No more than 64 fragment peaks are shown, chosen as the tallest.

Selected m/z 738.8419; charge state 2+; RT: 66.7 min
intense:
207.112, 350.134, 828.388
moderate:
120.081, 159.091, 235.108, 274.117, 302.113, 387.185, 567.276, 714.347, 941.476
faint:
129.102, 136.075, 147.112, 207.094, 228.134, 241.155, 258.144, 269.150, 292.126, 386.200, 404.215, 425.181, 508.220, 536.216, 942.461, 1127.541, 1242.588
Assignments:
mz,ion
120.08,immonium F
129.10,y1-H2O
136.08,immonium Y
147.11,y1
159.09,immonium W
207.11,a2
228.13,internal LN
235.11,b2
258.14,y2-H2O
274.12,internal DW-CO
302.11,internal DW
350.13,b3
386.20,y3-H2O
387.19,y3-NH3
404.22,y3
425.18,internal NFY
508.22,a4
536.22,b4
567.28,y4
714.35,y5
828.39,y6
941.48,y7
1127.54,y8
1242.59,y9
Sequence: SFDWLNFYQEK (0.99)
PTMs: none; Formula: C71H93N15O20; Calculated mass: 1475.6721 Da; Precursor error: -2.0 ppm; Termini: one end was not made by the enzyme

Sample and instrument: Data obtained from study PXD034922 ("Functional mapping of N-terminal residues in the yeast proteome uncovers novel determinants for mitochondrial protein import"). Species: Saccharomyces cerevisiae. Experimental condition: strain: BY4741; material: cells; genotype: ARD1-protein A tagged; treatment: bait Ard1p (NatA); extract: IgG affinity purification of translating ribosomes (sel-TRAP). Proteolysis was carried out with trypsin. MS/MS on Q Exactive, fragmentation by HCD.